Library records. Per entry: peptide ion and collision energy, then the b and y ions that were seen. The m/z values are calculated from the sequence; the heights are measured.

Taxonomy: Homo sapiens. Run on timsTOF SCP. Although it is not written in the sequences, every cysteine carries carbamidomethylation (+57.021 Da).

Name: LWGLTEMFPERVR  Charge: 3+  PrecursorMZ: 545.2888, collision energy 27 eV
mz 300.171 abund 22 = b2; mz 328.696 abund 50 = y5^2+; mz 357.192 abund 41 = b3; mz 467.750 abund 41 = y7^2+; mz 559.331 abund 23 = y4; mz 582.795 abund 24 = y9^2+; mz 656.384 abund 22 = y5; mz 667.848 abund 100 = y11^2+; mz 760.888 abund 57 = y12^2+; mz 803.452 abund 32 = y6

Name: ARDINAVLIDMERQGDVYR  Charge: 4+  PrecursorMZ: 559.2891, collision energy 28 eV
mz 321.172 abund 54 = b6^2+; mz 338.182 abund 75 = y2; mz 343.172 abund 41 = b3; mz 369.182 abund 17 = y6^2+; mz 370.706 abund 57 = b7^2+; mz 427.248 abund 86 = b8^2+; mz 437.251 abund 100 = y3; mz 447.233 abund 64 = y7^2+; mz 456.257 abund 11 = b4; mz 570.299 abund 64 = b5;
mz 577.275 abund 80 = y9^2+; mz 609.299 abund 53 = y5; mz 634.788 abund 88 = y10^2+; mz 641.337 abund 77 = b6; mz 691.330 abund 40 = y11^2+; mz 737.358 abund 22 = y6; mz 740.405 abund 31 = b7; mz 747.872 abund 58 = y12^2+; mz 797.406 abund 55 = y13^2+; mz 853.489 abund 17 = b8

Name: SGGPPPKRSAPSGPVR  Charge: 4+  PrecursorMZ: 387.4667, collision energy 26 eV
mz 274.187 abund 65 = y2; mz 371.240 abund 24 = y3; mz 428.262 abund 83 = y4; mz 463.762 abund 76 = y9^2+; mz 515.294 abund 63 = y5; mz 527.809 abund 15 = y10^2+; mz 576.336 abund 52 = y11^2+; mz 612.346 abund 36 = y6; mz 624.862 abund 100 = y12^2+; mz 673.389 abund 78 = y13^2+;
mz 683.383 abund 45 = y7; mz 770.416 abund 23 = y8

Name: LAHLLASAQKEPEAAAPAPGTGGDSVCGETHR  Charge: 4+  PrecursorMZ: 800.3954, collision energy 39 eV
mz 312.178 abund 57 = y2; mz 322.187 abund 59 = b3; mz 380.164 abund 64 = y6^2+; mz 413.226 abund 55 = y3; mz 435.271 abund 100 = b4; mz 473.214 abund 82 = y8^2+; mz 542.268 abund 53 = y4; mz 548.355 abund 45 = b5; mz 581.833 abund 68 = b11^2+; mz 587.749 abund 72 = y11^2+;
mz 599.290 abund 61 = y5; mz 619.393 abund 46 = b6; mz 630.359 abund 47 = b12^2+; mz 715.310 abund 47 = y14^2+; mz 730.399 abund 53 = b14^2+; mz 750.828 abund 71 = y15^2+; mz 759.320 abund 52 = y6; mz 765.917 abund 91 = b15^2+; mz 777.462 abund 45 = b8; mz 799.355 abund 36 = y16^2+;
mz 801.436 abund 34 = b16^2+; mz 834.873 abund 50 = y17^2+; mz 858.389 abund 60 = y7; mz 885.481 abund 22 = b18^2+; mz 905.520 abund 42 = b9; mz 905.910 abund 44 = y19^2+; mz 962.518 abund 8 = b20^2+; mz 1018.958 abund 26 = y21^2+; mz 1127.577 abund 45 = b24^2+; mz 1174.491 abund 63 = y11

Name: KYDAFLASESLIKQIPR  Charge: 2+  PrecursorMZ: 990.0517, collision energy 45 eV
mz 292.166 abund 55 = b2; mz 385.256 abund 59 = y3; mz 478.230 abund 100 = b4; mz 625.298 abund 72 = b5; mz 641.409 abund 67 = y5; mz 738.382 abund 27 = b6; mz 754.493 abund 59 = y6; mz 809.419 abund 61 = b7; mz 867.577 abund 91 = y7; mz 896.451 abund 33 = b8;
mz 1025.494 abund 52 = b9; mz 1170.684 abund 31 = y10

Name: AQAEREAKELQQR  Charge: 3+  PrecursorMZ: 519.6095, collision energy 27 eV
mz 271.140 abund 7 = b3; mz 401.233 abund 28 = y6^2+; mz 431.236 abund 96 = y3; mz 436.751 abund 62 = y7^2+; mz 507.254 abund 38 = b9^2+; mz 544.320 abund 100 = y4; mz 556.284 abund 30 = b5; mz 563.796 abund 39 = b10^2+; mz 579.323 abund 24 = y9^2+; mz 643.844 abund 68 = y10^2+;
mz 673.363 abund 85 = y5; mz 679.363 abund 70 = y11^2+; mz 685.326 abund 30 = b6; mz 743.392 abund 40 = y12^2+; mz 756.363 abund 16 = b7; mz 801.458 abund 33 = y6; mz 872.495 abund 34 = y7; mz 884.458 abund 28 = b8